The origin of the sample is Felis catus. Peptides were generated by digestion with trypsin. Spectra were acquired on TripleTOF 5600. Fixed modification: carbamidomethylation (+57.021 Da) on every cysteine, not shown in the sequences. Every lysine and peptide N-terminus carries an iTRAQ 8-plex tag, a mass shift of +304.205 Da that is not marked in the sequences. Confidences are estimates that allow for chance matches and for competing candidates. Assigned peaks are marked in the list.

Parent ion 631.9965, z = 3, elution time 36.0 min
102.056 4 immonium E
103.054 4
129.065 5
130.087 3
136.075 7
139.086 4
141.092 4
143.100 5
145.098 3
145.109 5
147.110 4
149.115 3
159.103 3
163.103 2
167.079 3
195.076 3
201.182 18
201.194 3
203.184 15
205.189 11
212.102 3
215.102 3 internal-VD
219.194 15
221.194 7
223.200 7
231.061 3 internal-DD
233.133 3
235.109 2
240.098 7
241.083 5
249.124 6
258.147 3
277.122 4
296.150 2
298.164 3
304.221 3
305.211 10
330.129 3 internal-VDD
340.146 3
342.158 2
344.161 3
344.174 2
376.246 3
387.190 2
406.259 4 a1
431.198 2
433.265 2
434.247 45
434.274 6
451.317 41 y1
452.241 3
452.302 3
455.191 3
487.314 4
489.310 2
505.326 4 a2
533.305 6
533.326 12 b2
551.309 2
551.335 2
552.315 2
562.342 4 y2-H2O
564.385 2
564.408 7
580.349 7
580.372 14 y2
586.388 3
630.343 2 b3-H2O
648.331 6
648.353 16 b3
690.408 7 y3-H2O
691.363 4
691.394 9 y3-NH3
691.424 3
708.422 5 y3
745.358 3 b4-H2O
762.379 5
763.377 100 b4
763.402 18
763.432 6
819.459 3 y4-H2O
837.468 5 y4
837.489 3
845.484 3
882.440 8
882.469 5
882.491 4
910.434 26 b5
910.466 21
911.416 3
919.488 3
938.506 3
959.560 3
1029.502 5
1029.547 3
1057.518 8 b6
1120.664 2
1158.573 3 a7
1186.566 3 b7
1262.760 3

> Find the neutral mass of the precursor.
M = (m/z − 1.00728) × 3 = 1892.968 Da.

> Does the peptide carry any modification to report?
No, none.

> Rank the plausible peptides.
EVDDFFEQEK (confidence 99%)